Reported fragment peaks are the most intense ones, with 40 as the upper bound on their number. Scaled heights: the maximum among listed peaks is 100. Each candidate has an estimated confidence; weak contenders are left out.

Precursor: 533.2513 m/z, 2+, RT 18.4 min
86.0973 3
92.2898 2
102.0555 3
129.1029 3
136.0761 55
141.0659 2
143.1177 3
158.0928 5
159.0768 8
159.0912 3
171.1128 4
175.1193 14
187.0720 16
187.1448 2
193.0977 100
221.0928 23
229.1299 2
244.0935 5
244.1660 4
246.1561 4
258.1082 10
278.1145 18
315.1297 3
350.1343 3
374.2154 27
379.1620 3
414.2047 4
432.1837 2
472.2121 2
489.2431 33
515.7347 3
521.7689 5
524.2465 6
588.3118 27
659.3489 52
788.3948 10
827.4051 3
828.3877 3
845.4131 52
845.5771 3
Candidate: GYGEAVDQAR
Conf.: 99%
PTMs: none
Formula: C44H68N14O17
Calculated mass: 1064.4887 Da
Precursor mass error: -0.6 ppm
Intensity explained: 93%
Bond coverage: 8 of 9
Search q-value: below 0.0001
Protein match: Uncharacterized protein (FUG_LOCUS179057, A0A2H3H330)
Protein positions: 298-307
Measured neutral mass: 1064.488 Da
Stretches of unproven order: G1-Y2
Fragment ions:
86.0973 3 ?
92.2898 2 ?
102.0555 3 imm E
129.1029 3 ?
136.0761 55 imm Y
141.0659 2 ?
143.1177 3 internal AV-CO
158.0928 5 y(1)-NH3
159.0768 8 internal GE-CO
159.0912 3 ?
171.1128 4 internal AV
175.1193 14 y(1)
187.0720 16 internal GE
187.1448 2 ?
193.0977 100 a(2)
221.0928 23 b(2)
229.1299 2 y(2)-NH3
244.0935 5 internal DQ
244.1660 4 ?
246.1561 4 y(2)
258.1082 10 internal GEA
278.1145 18 b(3)
315.1297 3 internal DQA
350.1343 3 internal YGE
374.2154 27 y(3)
379.1620 3 ?
414.2047 4 y(8)-H2O^2
432.1837 2 ?
472.2121 2 y(4)-NH3
489.2431 33 y(4)
515.7347 3 ?
521.7689 5 ?
524.2465 6 prec-H2O^2
588.3118 27 y(5)
659.3489 52 y(6)
788.3948 10 y(7)
827.4051 3 y(8)-H2O
828.3877 3 y(8)-NH3
845.4131 52 y(8)
845.5771 3 ?

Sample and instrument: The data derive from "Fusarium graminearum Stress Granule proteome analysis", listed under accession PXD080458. Origin (species): Fusarium graminearum. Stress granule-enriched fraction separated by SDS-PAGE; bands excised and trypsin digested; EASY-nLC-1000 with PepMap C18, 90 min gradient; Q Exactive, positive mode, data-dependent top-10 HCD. Conditions of this sample: extract: stress granule-enriched fraction. Peptides were produced with trypsin as the protease. Instrument: Q Exactive.